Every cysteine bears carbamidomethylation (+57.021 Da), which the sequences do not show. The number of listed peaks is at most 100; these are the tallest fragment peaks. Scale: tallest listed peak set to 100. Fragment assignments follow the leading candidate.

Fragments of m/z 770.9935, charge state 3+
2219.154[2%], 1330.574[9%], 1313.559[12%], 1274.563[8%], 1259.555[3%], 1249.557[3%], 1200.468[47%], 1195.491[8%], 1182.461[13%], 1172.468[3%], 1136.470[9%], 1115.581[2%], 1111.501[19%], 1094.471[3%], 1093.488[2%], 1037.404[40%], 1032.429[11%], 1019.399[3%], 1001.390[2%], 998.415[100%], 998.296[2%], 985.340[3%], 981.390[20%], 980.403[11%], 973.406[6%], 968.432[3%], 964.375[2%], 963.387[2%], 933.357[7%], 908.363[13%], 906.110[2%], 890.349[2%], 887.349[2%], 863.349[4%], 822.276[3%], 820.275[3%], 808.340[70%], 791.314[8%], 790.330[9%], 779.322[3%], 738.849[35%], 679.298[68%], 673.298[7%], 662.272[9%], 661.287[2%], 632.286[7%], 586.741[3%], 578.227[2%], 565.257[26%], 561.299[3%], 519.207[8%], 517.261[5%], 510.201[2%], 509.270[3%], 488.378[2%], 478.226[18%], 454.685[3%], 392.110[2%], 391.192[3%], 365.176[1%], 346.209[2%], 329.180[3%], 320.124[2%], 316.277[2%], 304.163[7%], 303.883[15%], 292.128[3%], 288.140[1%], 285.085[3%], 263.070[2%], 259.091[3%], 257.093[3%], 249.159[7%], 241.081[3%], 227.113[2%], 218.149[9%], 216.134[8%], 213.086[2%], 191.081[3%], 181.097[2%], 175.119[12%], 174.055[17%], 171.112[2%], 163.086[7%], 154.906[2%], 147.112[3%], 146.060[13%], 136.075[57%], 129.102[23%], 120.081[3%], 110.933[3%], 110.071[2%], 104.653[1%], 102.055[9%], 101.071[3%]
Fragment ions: 175.119: y1+ +R, 304.163: y2+ +E, 391.192: y3+ +S, 478.226: y4+ +S, 565.257: y5+ +S, 679.298: y6+ +N, 808.340: y7+ +E, 998.415: y8+ +W[Trp->Kynurenin], 1111.501: y9+ +I, 1274.563: y10+ +Y, 216.134: b2+ +SK, 517.261: b5+ +TEA, 632.286: b6+ +D, 779.322: b7+ +M[Oxidation], 908.363: b8+ +E, 454.685: b8++, 1037.404: b9+ +E, 519.207: b9++, 1200.468: b10+ +Y, 1313.559: b11+ +I, 661.287: y6-H2O+, 662.272: y6-NH3+, 790.330: y7-H2O+, 791.314: y7-NH3+, 980.403: y8-H2O+, 981.390: y8-NH3+, 1093.488: y9-H2O+, 1094.471: y9-NH3+, 890.349: b8-H2O+, 973.406: b9-CH4SO+, 1019.399: b9-H2O+, 510.201: b9-H2O++, 1136.470: b10-CH4SO+, 1182.461: b10-H2O+, 1249.557: b11-CH4SO+, 1172.468: a10+, 241.081: internal EE-H2O, 259.091: internal EE, 263.070: internal DM[Oxidation], 292.128: internal W[Trp->Kynurenin]E-CO, 320.124: internal W[Trp->Kynurenin]E, 392.110: internal DM[Oxidation]E, 102.055: imm. E, 136.075: imm. Y
Candidate sequences:
  SKTEADM[Oxidation]EEYIW[Trp->Kynurenin]ENSSSER | 90%
Elemental formula: C94H143N25O41S; Calculated mass: 2309.9594 Da; Explained intensity: 72%; Backbone bonds with an ion: 15 of 18; Source protein: Small ribosomal subunit protein mS35 (MRPS35, P82673); Position in protein: 242-260; Organism: Homo sapiens; Observed mass: 2309.959 Da; Residues whose order the peaks leave open: S1-K2, T3-A5

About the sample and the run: This one is from Homo sapiens. Experimental condition: material: right atrium biopsy; clinical group: mitral valve regurgitation; fraction: 1. Proteolysis: trypsin. The measurements used Q Exactive as the mass spectrometer and HCD for fragmentation.